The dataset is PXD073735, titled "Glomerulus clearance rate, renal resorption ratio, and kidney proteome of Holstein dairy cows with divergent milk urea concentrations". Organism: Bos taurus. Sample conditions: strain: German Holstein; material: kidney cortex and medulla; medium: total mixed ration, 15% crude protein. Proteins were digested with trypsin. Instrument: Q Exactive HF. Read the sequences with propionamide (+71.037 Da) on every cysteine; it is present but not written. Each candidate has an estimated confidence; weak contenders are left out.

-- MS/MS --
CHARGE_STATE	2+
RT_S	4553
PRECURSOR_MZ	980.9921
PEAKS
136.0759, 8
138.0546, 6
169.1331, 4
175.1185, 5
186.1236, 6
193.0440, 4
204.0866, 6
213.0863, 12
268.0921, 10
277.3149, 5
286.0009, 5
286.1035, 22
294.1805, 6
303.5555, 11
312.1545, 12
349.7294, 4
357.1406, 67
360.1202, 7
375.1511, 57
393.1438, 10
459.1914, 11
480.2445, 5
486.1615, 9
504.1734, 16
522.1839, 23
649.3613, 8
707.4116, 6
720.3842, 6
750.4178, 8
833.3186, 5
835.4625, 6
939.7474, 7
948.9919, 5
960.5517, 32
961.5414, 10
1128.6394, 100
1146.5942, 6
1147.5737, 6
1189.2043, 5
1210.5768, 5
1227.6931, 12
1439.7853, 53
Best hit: (ac)-SSSAM(ox)PDVPAPLTNLQFK 0.90
Modifications: acetylation on the N-terminus and oxidation on M5
Calculated mass: 1959.9612 Da
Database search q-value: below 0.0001
Precursor neutral mass: 1959.970 Da
Stretches of unproven order: S1-A4, P6-D7, P9-A10, P11-L12, N14-Q16, F17-K18
What each peak is: 294.1805 y2, 649.3613 y5, 750.4178 y6, 960.5517 y8, 1128.6394 y10, 1227.6931 y11, 1439.7853 y13, 720.3842 y13 2+, 375.1511 b4, 522.1839 b5, 833.3186 b8, 286.1035 b3-H2O, 357.1406 b4-H2O, 504.1734 b5-H2O, 948.9919 parent-CH4SO 2+, 213.0863 internal-PD, 312.1545 internal-PDV, 360.1202 internal-M(ox)PD, 393.1438 internal-SSAM(ox), 459.1914 internal-M(ox)PDV, 480.2445 internal-PDVPA